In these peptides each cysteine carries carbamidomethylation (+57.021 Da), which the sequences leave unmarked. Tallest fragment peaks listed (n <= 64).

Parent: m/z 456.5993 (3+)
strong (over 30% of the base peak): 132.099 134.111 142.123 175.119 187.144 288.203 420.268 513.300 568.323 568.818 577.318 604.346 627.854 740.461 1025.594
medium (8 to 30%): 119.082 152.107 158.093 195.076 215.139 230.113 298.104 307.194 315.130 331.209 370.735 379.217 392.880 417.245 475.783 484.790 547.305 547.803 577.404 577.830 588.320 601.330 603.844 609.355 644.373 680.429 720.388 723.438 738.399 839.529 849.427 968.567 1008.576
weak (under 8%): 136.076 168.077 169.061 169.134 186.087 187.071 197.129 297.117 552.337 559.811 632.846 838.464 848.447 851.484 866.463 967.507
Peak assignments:
| m/z | ion |
|---|---|
| 134.111 | a1 |
| 158.093 | y1-17 |
| 175.119 | y1 |
| 331.209 | y3 |
| 547.305 | y9(2+) |
| 547.803 | y9(2+) M+1 |
| 603.844 | y10(2+) |
| 644.373 | y6 |
First choice: (me2+4)-ELCEK(me2+4)AIEVGR [toss-up]
Precursor neutral mass: 1366.776 Da

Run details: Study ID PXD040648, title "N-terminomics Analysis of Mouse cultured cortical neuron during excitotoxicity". Species sampled: Mus musculus. The study asks which neuronal proteins are proteolytically processed during glutamate-induced excitotoxicity, using N-terminomics (TAILS) on cultured mouse cortical neurons. Untreated neurons and neurons treated with 100 µM glutamate, with or without 20 µM calpeptin, for 30 or 240 min were differentially dimethyl-labelled and combined 1:1, in three biological replicates. These runs appear to be fractions of a calpeptin plus glutamate, 240 min, replicate 3 mix. Sample conditions: strain: C57BL/6; material: primary cortical neurons (embryonic, 7 days in vitro); medium: neurobasal medium with B27; extract: N-terminal peptide enrichment (TAILS); fraction: fraction 2. enzyme=trypsin. The instrument in this experiment was LTQ Orbitrap; ions were fragmented by HCD.